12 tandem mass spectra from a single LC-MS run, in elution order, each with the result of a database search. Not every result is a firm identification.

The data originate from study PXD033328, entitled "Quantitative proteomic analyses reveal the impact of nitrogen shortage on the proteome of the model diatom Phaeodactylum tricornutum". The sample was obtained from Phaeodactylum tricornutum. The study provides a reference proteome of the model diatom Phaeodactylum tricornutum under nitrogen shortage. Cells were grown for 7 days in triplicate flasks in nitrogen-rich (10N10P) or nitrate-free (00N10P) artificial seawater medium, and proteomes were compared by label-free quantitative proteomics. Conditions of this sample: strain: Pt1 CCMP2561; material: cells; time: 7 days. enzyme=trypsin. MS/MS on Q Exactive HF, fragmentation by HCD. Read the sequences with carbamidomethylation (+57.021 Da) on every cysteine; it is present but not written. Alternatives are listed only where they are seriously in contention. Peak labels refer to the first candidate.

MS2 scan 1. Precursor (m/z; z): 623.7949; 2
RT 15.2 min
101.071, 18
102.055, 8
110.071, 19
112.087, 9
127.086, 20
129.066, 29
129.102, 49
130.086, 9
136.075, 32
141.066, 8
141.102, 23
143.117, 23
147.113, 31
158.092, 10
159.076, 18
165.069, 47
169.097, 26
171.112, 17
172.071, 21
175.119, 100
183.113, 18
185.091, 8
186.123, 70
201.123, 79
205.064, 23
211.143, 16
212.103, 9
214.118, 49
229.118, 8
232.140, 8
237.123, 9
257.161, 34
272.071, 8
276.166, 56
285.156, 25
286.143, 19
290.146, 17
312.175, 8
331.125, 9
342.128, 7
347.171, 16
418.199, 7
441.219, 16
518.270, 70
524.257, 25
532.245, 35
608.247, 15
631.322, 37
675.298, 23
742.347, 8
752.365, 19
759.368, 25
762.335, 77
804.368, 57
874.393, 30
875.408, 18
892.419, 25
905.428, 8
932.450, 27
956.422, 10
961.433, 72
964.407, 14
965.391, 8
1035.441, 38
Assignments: imm Q = 101.071, imm R-NH3 = 112.087, y1-NH3 = 158.092, b3 = 172.071, y1 = 175.119, a4 = 257.161, b4 = 285.156, y2 = 290.146, internal SDQ = 331.125, y3 = 418.199, y4 = 532.245, y5 = 631.322, y6-NH3 = 742.347, y6 = 759.368, y7 = 874.393, y8 = 961.433
Rank 1: GGGLSDQVNQDR selected as M+1
Estimated probability: 99%
Monoisotopic mass: 1244.5745 Da; From protein: PPM-type phosphatase domain-containing protein (PTTT1_LOCUS13251, A0A8J9X4X1); Order not fixed by the main ion series: none

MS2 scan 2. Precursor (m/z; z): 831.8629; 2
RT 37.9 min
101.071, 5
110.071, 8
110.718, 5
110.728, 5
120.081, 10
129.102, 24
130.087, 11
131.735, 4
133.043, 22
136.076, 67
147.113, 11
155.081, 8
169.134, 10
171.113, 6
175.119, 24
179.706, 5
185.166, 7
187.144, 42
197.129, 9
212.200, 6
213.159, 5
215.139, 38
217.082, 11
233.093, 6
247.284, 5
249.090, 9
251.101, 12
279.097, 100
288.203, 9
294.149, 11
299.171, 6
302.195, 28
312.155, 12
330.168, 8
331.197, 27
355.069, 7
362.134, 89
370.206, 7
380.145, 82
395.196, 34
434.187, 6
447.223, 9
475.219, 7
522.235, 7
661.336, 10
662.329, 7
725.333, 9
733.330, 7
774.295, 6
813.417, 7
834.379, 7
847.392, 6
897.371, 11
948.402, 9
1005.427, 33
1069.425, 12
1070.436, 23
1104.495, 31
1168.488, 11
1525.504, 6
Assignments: y1-H2O = 129.102, y1-NH3 = 130.087, imm C(cam) = 133.043, imm Y = 136.076, y1 = 147.113, internal GI = 171.113, internal IV-CO = 185.166, internal TI-CO = 187.144, internal TI-H2O = 197.129, internal IV = 213.159, internal TI = 215.139, internal DT = 217.082, internal TM[+15.9949] = 249.090, a2 = 251.101, b2 = 279.097, y2 = 294.149, internal DTI-H2O = 312.155, internal DTI = 330.168, y3-CH4SO = 331.197, b3-H2O = 362.134, b3 = 380.145, y3 = 395.196, b4-H2O = 475.219, y6-CH4SO = 661.336, y6 = 725.333, y8 = 897.371, y9-CH4SO = 948.402, y10-CH4SO = 1005.427, y10 = 1069.425, y10+i = 1070.436, y11-CH4SO = 1104.495, y11 = 1168.488
Rank 1: YDTIVGDGDCGITM[+15.9949]K selected as M+2
Estimated probability: 99%
Monoisotopic mass: 1659.7120 Da; From protein: 2-phosphoglycerate dehydratase (PHATRDRAFT_42962, B7FQ57); Order not fixed by the main ion series: Y1-D2, G6-D7, G8-D9, C10-I12

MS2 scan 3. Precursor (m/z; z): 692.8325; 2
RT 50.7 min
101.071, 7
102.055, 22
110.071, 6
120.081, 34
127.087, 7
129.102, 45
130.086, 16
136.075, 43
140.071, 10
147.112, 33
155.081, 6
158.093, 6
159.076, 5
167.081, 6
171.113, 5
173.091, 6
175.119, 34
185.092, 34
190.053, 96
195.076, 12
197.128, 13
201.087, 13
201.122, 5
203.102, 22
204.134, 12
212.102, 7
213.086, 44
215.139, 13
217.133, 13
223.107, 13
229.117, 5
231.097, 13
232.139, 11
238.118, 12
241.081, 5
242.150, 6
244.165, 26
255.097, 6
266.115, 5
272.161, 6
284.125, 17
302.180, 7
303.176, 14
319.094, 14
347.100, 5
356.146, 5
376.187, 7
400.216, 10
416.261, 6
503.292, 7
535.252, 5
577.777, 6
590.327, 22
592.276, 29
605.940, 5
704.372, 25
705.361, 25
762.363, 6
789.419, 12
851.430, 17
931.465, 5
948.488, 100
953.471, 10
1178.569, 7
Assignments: a1 = 102.055, imm F = 120.081, y1-H2O = 129.102, y1-NH3 = 130.086, y1 = 147.112, a2 = 203.102, b2-H2O = 213.086, b2 = 231.097, b3-H2O = 284.125, internal GCE = 347.100, y4 = 535.252, y5 = 592.276, y6 = 705.361, y8 = 953.471
Rank 1: ETAETFLGCEVK selected as M+1
Estimated probability: 99%
Monoisotopic mass: 1382.6388 Da; From protein: Heat shock protein 70 (PTTT1_LOCUS41371, A0A8J9TAQ6); Order not fixed by the main ion series: E1-T2, A3-E4, T5-F6, C9-V11

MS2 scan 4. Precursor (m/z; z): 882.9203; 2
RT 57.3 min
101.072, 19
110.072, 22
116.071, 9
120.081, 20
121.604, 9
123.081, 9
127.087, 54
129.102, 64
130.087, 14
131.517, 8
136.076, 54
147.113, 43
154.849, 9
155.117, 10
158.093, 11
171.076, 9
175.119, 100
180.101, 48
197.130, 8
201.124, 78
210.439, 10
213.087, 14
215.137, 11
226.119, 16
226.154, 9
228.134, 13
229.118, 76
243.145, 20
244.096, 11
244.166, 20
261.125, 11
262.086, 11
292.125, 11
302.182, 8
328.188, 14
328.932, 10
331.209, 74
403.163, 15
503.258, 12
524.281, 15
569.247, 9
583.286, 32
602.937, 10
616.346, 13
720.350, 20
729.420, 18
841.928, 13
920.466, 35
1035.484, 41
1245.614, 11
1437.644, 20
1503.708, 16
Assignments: imm Q = 101.072, y1-NH3 = 158.093, y1 = 175.119, b2-CH4SO = 197.130, b2 = 261.125, y4 = 503.258, y5 = 616.346, y6 = 729.420, y10 = 1245.614, y12 = 1503.708
Rank 1: LM[+15.9949]EECENILLEAQR selected as M+1
Estimated probability: 85%
Monoisotopic mass: 1762.8230 Da; From protein: Protein phosphatase (PHATR_46903, B5Y454); Order not fixed by the main ion series: L1-M2, C5-I8, E11-Q13

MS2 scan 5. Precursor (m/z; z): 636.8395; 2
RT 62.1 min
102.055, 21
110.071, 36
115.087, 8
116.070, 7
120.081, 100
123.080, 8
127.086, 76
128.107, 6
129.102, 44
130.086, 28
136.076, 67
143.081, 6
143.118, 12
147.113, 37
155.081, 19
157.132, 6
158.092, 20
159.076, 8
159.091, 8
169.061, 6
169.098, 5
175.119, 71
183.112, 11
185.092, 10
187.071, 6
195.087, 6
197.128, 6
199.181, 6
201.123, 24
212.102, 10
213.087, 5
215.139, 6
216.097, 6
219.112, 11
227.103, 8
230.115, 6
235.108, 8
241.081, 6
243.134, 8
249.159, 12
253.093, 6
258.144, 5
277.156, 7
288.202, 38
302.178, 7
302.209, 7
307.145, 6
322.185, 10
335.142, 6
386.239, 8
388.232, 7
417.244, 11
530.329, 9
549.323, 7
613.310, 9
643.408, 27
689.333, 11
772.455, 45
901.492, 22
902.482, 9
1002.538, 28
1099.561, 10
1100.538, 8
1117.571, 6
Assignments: imm E = 102.055, a2 = 127.086, b2 = 155.081, y1-NH3 = 158.092, y1 = 175.119, y2 = 288.202, y3 = 417.244, y4 = 530.329, y5 = 643.408, y6 = 772.455, y7 = 901.492, y8 = 1002.538, y9-NH3 = 1099.561
Rank 1: GPNTEELLELR selected as M+2
Estimated probability: 85%
Could also be: GPN[+0.9840]TEELLELR selected as M+1, probability 15%
Monoisotopic mass: 1269.6565 Da; From protein: DUF5880 domain-containing protein (PTTT1_LOCUS2442, A0A8J9WYP3); Order not fixed by the main ion series: G1-P2

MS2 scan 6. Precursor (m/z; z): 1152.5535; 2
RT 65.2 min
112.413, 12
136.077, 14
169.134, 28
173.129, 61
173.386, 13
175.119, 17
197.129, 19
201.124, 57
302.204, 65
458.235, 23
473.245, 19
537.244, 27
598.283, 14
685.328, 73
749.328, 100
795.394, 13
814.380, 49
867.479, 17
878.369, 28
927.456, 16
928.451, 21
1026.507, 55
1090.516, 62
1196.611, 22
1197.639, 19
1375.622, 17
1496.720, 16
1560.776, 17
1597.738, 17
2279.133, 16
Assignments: a2 = 173.129, y1 = 175.119, b2 = 201.124, y5-CH4SO = 473.245, y5 = 537.244, internal PVTGQD = 598.283, y7-CH4SO = 685.328, y7 = 749.328, y8 = 878.369, b9 = 927.456, y10 = 1090.516
Rank 1: SLEDPVTGQDGIVIEPDAM[+15.9949]SGR selected as M+2
Estimated probability: 90%
Monoisotopic mass: 2301.0795 Da; From protein: Uncharacterized protein (PTTT1_LOCUS25692, A0A8J9SA99); Order not fixed by the main ion series: S1-L2, E3-Q9, D10-I12, V13-I14, P16-D17, A18-G21

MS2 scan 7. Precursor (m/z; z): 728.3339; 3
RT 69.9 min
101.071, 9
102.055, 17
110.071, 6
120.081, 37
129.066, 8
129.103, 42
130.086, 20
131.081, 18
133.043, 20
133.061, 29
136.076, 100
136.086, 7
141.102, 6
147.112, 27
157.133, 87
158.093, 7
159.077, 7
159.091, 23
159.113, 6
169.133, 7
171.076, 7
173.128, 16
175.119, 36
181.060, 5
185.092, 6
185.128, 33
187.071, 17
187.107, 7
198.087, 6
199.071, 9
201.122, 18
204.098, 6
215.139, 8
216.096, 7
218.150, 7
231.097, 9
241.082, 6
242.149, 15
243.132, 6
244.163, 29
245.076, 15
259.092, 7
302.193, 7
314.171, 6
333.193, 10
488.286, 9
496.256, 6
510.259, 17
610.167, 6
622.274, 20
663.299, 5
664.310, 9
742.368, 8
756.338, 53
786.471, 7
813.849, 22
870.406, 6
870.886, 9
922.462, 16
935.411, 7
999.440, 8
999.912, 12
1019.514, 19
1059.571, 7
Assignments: imm E = 102.055, imm F = 120.081, imm C(cam) = 133.043, a2 = 157.133, y1-NH3 = 158.093, imm W = 159.091, y1 = 175.119, b2 = 185.128, b3 = 314.171, y4 = 622.274, y10²⁺ = 663.299, y12²⁺ = 756.338, y13²⁺ = 813.849, y14²⁺ = 870.406, y16²⁺ = 999.440
Rank 1: AIEEIDGEGVFREDCWTR selected as M+1
Estimated probability: 90%
Monoisotopic mass: 2180.9797 Da; From protein: coproporphyrinogen oxidase (PTTT1_LOCUS49914, A0A8J9T6A5); Order not fixed by the main ion series: A1-I2, G7-E8, G9-D14, C15-T17

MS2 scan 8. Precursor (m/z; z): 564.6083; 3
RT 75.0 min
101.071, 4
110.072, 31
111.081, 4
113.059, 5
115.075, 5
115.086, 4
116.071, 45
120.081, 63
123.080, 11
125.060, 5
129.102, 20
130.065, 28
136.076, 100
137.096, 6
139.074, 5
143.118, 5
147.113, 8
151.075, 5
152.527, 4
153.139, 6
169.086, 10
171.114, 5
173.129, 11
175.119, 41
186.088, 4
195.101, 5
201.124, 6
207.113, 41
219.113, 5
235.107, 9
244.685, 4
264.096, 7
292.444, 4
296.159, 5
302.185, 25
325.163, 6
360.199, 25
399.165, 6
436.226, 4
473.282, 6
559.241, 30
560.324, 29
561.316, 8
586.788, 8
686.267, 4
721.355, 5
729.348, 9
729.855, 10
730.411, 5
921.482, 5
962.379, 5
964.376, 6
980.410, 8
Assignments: imm Q = 101.071, imm Y = 136.076, y1 = 175.119, a2 = 207.113, b2 = 235.107, y3 = 360.199, y4 = 473.282, y5 = 560.324, y11²⁺ = 586.788, y14²⁺ = 729.348, y14²⁺+i = 729.855, y7 = 730.411, b9 = 962.379
Rank 1: AYGLDAAYDAVSLGQR + a sodium ion in place of a proton (+21.982 Da) (site open)
Estimated probability: 40%

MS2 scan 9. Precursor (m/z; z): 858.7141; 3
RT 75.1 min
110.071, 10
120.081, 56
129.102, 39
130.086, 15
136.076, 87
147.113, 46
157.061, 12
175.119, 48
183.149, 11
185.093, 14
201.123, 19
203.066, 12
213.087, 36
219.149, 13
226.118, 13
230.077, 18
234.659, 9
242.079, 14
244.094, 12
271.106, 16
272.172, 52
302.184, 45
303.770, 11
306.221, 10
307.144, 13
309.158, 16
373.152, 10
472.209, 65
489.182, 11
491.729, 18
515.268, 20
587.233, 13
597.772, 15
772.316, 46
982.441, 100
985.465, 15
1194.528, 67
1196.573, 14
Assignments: imm H = 110.071, imm Y = 136.076, y1 = 175.119, internal PD-CO = 185.093, b2 = 203.066, internal PD = 213.087, internal APG = 226.118, internal DGG = 230.077, b3-H2O = 242.079, internal GDA = 244.094, internal PGAM[+15.9949] = 373.152, y3 = 472.209, y8²⁺ = 491.729, y4 = 587.233, y10²⁺ = 597.772, y6 = 772.316, y8 = 982.441, y10 = 1194.528
Rank 1: SDGGDAPGAM[+15.9949]GLYGLPDPLNADHCR selected as M+2
Estimated probability: 90%
Monoisotopic mass: 2571.1118 Da; From protein: Uncharacterized protein (PTTT1_LOCUS31162, A0A8J9T6N4); Order not fixed by the main ion series: S1-D2, G3-L15, P16-D17, P18-L19, N20-A21, H23-C24

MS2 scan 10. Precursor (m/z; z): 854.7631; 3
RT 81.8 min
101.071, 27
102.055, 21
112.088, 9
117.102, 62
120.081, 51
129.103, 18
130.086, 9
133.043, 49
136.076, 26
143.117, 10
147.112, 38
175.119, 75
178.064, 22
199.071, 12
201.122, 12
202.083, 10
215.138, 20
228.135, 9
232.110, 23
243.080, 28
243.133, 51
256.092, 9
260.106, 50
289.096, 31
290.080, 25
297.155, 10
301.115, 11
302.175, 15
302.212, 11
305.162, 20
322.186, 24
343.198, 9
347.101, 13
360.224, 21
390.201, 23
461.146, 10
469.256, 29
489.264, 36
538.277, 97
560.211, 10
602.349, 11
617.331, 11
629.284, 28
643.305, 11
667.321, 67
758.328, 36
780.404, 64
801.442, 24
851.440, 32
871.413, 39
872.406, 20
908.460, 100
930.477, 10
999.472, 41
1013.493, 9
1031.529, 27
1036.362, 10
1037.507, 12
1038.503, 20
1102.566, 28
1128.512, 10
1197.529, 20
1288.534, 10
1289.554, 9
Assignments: imm Q = 101.071, imm E = 102.055, imm F = 120.081, y1-H2O = 129.103, y1-NH3 = 130.086, y1 = 147.112, a2 = 215.138, b2 = 243.133, y3-NH3 = 343.198, y3 = 360.224, b3 = 390.201, b4 = 489.264, y5 = 602.349, b5 = 617.331, y15²⁺ = 780.404, y7 = 801.442, y8 = 930.477, y9 = 1031.529, y10 = 1102.566
Rank 1: LEFVQAEQGTDAAVATEAQLENVK selected as M+1
Estimated probability: 98%
Monoisotopic mass: 2560.2657 Da; From protein: Uncharacterized protein (PTTT1_LOCUS22169, A0A8J9X2B5); Order not fixed by the main ion series: L1-E2, A6-G9, T10-V14, A18-Q19, L20-E21, N22-V23

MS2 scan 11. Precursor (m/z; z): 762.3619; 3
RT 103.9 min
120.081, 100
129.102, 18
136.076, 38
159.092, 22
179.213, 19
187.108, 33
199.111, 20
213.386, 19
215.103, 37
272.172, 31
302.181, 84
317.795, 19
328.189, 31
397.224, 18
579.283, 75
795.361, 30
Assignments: imm F = 120.081, imm Y = 136.076, imm W = 159.092, a2 = 187.108, b2 = 215.103, y2 = 272.172, b3 = 328.189, y5 = 579.283, y7 = 795.361
Rank 1: DVLWVGSDFGPDSLTDSGYPR selected as M+2
Estimated probability: 90%
Monoisotopic mass: 2282.0491 Da; From protein: Prolyl endopeptidase (PTTT1_LOCUS8870, A0A8J9S1I5); Order not fixed by the main ion series: D1-V2, W4-L14, T15-D16, S17-Y19, P20-R21

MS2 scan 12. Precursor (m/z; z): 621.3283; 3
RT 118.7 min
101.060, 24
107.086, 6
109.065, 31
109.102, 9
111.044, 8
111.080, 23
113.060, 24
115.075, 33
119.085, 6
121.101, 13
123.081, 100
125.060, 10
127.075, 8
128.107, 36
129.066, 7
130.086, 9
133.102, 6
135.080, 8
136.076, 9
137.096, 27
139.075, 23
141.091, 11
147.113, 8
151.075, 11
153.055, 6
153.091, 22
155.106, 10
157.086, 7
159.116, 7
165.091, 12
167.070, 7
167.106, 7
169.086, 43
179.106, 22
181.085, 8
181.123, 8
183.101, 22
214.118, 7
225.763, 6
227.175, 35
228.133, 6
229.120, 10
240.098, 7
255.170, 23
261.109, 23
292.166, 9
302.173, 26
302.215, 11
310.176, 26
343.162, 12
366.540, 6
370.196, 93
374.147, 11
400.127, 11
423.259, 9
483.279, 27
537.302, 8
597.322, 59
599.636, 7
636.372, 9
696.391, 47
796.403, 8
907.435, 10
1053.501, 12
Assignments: a1 = 128.107, y1-NH3 = 130.086, imm Y = 136.076, y1 = 147.113, a2 = 227.175, b2 = 255.170, y2-H2O = 292.166, y2 = 310.176, internal DLN = 343.162, b3 = 370.196, internal CVN = 374.147, y3 = 423.259, b4 = 483.279, y4 = 537.302, b5 = 597.322, y5 = 636.372, b6 = 696.391, y6 = 796.403, y7-NH3 = 907.435, y8 = 1053.501
Rank 1: [+42.0106]-LVDLNVIEQCVNLYK
Estimated probability: 90%
Monoisotopic mass: 1860.9655 Da; Error: -1.3 ppm; From protein: Carbonic anhydrase (CA, Q945G8); Order not fixed by the main ion series: L1-V2, E8-Q9